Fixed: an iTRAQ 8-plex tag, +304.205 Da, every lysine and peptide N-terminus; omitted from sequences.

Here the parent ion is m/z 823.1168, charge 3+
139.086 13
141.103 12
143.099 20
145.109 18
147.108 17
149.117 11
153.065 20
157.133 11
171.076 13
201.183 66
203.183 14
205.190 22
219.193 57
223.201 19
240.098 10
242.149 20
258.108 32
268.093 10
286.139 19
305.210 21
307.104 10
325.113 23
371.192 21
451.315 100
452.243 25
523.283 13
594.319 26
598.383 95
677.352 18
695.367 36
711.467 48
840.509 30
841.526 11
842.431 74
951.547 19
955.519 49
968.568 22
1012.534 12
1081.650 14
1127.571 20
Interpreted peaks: internal QE-H2O = 240.098, internal IQ = 242.149, internal QE = 258.108, internal IGN[+0.9840] = 286.139, cleaved tag = 305.210, internal IQE = 371.192, y1 = 451.315, b1 = 452.243, b2 = 523.283, b3 = 594.319, y2 = 598.383, b4-H2O = 677.352, b4 = 695.367, y3 = 711.467, y4 = 840.509, b5 = 842.431, y5-NH3 = 951.547, b6 = 955.519, y5 = 968.568, b7 = 1012.534, y6 = 1081.650, b8 = 1127.571
Top candidate: M[+15.9949]AATFIGN[+0.9840]STAIQELFK
Estimated probability: 95%
Other candidates: none close
Theoretical neutral mass: 2466.3290 Da | Neutral mass: 2466.329 Da | Stretches of unproven order: S9-A11

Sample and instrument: Species: Acanthochromis polyacanthus. Whole brain proteins from AllPrep flow-through, acetone precipitated, urea lysis, trypsin digestion, Sep-Pak desalting, iTRAQ 8-plex labelling of pooled samples, SCX fractionation into 15 fractions, nanoLC-MS/MS on Q Exactive HF, positive mode, top-10 HCD, three technical replicates. Conditions of this sample: material: whole brain; time: juvenile, 5 weeks old; extract: protein, tryptic peptides, SCX fractionated; mixed channels: control and elevated CO2 (short-term, long-term, inter-generational) for sensitive and tolerant parental phenotypes. Proteolytic enzyme: trypsin. Data were collected on Q Exactive HF.